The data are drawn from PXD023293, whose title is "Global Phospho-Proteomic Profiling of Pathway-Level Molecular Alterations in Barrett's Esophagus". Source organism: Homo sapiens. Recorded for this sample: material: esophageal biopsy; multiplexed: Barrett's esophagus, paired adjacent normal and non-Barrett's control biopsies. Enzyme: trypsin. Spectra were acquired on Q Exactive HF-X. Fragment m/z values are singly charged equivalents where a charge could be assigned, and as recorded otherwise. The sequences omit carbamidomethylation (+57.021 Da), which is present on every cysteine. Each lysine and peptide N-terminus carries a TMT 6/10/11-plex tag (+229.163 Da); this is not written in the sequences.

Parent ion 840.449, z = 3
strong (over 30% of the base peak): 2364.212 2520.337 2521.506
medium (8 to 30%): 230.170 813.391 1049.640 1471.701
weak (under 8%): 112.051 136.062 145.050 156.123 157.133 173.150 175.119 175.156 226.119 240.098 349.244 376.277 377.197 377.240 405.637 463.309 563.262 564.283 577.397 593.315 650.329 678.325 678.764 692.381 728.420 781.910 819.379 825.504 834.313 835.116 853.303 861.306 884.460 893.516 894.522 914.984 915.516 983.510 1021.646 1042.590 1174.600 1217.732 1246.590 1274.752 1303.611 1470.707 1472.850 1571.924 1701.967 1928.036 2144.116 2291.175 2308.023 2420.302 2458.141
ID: FSEVKPAGPTVEQQGEMAR 99%
PTMs: only the fixed ones; Chemical formula: C104[13C]8H181N27[15N]2O34S; Monoisotopic mass: 2518.3256 Da; Matched intensity: 28%; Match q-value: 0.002; From protein: Delta-1-pyrroline-5-carboxylate synthase (ALDH18A1, P54886); Residues the ladder does not order: S2-E3, P6-A7, P9-T10, G15-E16, M17-A18
Ions assigned:
- 175.119: y1
- 226.119: internal PAG
- 230.170: whole tag
- 349.244: a1
- 377.197: y3
- 377.240: b1
- 563.262: y5
- 593.315: b3
- 678.325: y13-H2O²⁺
- 692.381: b4
- 728.420: b10-NH3²⁺
- 819.379: y7
- 1021.646: a5
- 1049.640: b5
- 1217.732: b7
- 1274.752: b8
- 1470.707: y14
- 1472.850: b10
- 1571.924: b11